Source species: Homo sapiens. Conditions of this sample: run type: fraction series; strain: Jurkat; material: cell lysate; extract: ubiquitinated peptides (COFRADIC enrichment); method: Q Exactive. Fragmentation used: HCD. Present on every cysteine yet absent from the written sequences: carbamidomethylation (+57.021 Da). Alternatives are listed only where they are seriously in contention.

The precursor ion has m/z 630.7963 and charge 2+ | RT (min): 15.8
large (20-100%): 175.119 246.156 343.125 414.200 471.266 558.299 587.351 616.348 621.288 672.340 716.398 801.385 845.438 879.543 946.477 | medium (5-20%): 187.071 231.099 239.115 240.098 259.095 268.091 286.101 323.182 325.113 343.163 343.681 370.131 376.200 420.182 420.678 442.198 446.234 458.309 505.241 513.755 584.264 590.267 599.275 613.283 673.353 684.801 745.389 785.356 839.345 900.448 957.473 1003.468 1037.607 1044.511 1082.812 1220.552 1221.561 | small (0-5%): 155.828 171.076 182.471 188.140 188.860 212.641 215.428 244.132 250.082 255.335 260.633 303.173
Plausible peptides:
* ESSGVENSPAGAR (high)
Modifications: none | Molecular formula: C49H81N17O22 | Calculated monoisotopic mass: 1259.5742 Da | Precursor mass error: +3.0 ppm | Bond coverage: 10 of 12 | Protein: Sec1 family domain-containing protein 1 (SCFD1, Q8WVM8) | Order not shown by the fragments: E1-S2, P9-A10
What each peak is: 175.119 = y1, 246.156 = y2, 286.101 = b3-H2O, 303.173 = y3, 343.125 = b4-H2O, 343.163 = internal VEN, 442.198 = b5-H2O, 471.266 = y5, 513.755 = y11-H2O^2, 558.299 = y6, 672.340 = y7, 801.385 = y8, 900.448 = y9, 957.473 = y10, 1044.511 = y11